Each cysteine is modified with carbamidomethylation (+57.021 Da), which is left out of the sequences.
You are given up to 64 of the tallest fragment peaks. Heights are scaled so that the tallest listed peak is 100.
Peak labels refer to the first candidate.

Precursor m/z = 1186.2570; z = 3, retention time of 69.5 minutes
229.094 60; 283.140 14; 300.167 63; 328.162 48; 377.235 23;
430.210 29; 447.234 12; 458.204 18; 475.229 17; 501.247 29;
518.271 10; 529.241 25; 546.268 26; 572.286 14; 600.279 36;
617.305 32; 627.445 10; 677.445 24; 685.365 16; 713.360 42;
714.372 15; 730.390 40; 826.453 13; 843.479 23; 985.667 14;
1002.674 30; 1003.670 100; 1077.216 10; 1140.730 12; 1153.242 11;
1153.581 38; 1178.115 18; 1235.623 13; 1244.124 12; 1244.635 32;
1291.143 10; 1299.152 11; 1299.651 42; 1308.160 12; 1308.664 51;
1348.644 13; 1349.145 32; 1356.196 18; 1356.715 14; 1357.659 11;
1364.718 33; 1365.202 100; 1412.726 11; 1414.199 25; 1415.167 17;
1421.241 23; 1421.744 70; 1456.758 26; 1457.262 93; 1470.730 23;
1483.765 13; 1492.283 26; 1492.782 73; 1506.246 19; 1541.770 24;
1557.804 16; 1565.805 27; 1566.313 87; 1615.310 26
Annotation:
y(3)+ +PEK(+4) 377.235
y(6)+ +PAK(+4) 677.445
y(9)+ +PPK(+4) 1003.670
y(10)+ +H 1140.730
y(22)++ 1357.659
y(23)++ +I 1414.199
y(24)++ +L 1470.730
y(25)++ +A 1506.246
y(26)++ +A 1541.770
y(27)++ +F 1615.310
b(3)+ +GGN 229.094
b(4)+ +V 328.162
b(5)+ +F 475.229
b(6)+ +A 546.268
b(7)+ +A 617.305
b(8)+ +L 730.390
b(9)+ +I 843.479
y(9)-H2O+ 985.667
y(21)-H3PO4++ 1244.635
y(22)-H3PO4++ 1308.664
y(22)-H2O++ 1348.644
y(22)-NH3++ 1349.145
y(23)-H3PO4++ 1365.202
y(24)-H3PO4++ 1421.744
y(25)-H3PO4++ 1457.262
y(26)-H3PO4++ 1492.782
y(27)-H3PO4++ 1566.313
b(5)-NH3+ 458.204
b(6)-NH3+ 529.241
b(7)-NH3+ 600.279
b(8)-NH3+ 713.360
b(9)-NH3+ 826.453
a(4)+ 300.167
a(5)+ 447.234
a(6)+ 518.271
int PPK(+4)PAK(+4) 627.445
Assignment: GGNVFAALIQDQS(ph)EEEEEEEK(+4)HPPK(+4)PAK(+4)PEK(+4) - 90%
Molecular formula: C150H219[2H]16N40O57P | Monoisotopic mass: 3555.7462 Da | Explained intensity: 71% | Bond coverage: 11 of 30 | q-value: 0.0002 | Protein match: ATP-binding cassette sub-family F member 1 (ABCF1, Q8NE71) | Position in protein: 128-158 | Organism: Homo sapiens | Residues whose order the peaks leave open: G1-N3, Q10-K21, P23-K25, P26-K28, P29-K31

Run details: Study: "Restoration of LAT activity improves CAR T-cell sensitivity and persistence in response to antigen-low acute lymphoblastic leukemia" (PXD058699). Organism: Homo sapiens. Experimental condition: strain: Jurkat (CD22BBz CAR clone) co-incubated with NALM6; material: cells; time: 15 min co-incubation; extract: phosphopeptides (TiO2 and Fe-NTA enrichment); fraction: high pH fraction 6. Cleavage enzyme: trypsin. The instrument in this experiment was Q Exactive HF-X; ions were fragmented by HCD.